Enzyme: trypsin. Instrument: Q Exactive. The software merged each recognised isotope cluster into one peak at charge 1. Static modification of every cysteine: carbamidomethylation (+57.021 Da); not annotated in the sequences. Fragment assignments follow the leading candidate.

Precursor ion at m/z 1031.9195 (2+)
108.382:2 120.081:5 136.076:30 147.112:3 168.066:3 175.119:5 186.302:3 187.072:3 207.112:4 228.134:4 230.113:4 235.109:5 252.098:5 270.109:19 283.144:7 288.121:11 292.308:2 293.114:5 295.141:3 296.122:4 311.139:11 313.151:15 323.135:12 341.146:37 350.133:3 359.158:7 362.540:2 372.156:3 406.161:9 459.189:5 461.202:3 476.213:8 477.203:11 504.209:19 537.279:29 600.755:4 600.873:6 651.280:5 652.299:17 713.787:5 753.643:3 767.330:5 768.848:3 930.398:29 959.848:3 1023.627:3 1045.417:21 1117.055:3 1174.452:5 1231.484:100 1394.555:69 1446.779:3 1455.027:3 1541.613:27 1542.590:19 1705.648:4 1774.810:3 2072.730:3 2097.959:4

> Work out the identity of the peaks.
y1 at 175.119, y4 at 537.279, y5 at 652.299, y6 at 767.330, y7 at 930.398, y8 at 1045.417, y9 at 1174.452, y10 at 1231.484, y11 at 1394.555, y12 at 1541.613, b2 at 187.072, b3 at 288.121, b4 at 359.158, b3-H2O at 270.109, b4-H2O at 341.146, b5-H2O at 504.209, b6-H2O at 651.280, int AY-CO at 207.112, int GTA at 230.113, int AY at 235.109, int YF-CO at 283.144, int YF at 311.139, int YGE at 350.133, immonium F at 120.081, immonium Y at 136.076

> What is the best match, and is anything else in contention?
EGTAYFYGEDYDDTNFR
How sure: very strong
Competing matches: none close

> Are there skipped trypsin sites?
Count: 0.

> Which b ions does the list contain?
b2, b3 and b4.